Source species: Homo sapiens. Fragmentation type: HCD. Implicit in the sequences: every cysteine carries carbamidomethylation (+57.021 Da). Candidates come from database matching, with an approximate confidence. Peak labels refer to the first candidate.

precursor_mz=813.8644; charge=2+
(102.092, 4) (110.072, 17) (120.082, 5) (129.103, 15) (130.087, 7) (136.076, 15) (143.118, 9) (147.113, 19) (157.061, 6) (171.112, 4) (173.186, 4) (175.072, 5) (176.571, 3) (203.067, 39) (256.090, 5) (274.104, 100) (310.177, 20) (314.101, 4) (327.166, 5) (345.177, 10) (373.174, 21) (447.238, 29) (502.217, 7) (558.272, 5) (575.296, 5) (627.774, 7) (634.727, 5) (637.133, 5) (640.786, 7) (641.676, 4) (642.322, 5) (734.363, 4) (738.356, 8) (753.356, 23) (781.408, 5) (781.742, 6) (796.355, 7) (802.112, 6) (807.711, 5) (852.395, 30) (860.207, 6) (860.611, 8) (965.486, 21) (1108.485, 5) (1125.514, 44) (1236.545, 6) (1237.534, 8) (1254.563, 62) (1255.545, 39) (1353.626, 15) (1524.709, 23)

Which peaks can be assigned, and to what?
y1 at 147.113, y2 at 310.177, y3 at 447.238, y4 at 575.296, y5 at 738.356, y6 at 852.395, y7 at 965.486, y8 at 1125.514, y9 at 1254.563, y9++ at 627.774, y10 at 1353.626, b2 at 203.067, b3 at 274.104, b4 at 373.174, b5 at 502.217, y1-H2O at 129.103, y1-NH3 at 130.087, y4-NH3 at 558.272, y8-NH3 at 1108.485, y9-H2O at 1236.545, y9-NH3 at 1237.534, b3-H2O at 256.090, a2 at 175.072, a4 at 345.177, int(AV-CO) at 143.118, int(AV) at 171.112, immonium H at 110.072, immonium Y at 136.076

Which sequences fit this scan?
SDAVECLNYQHYK
Probability correct: 0.99
Close rivals: none found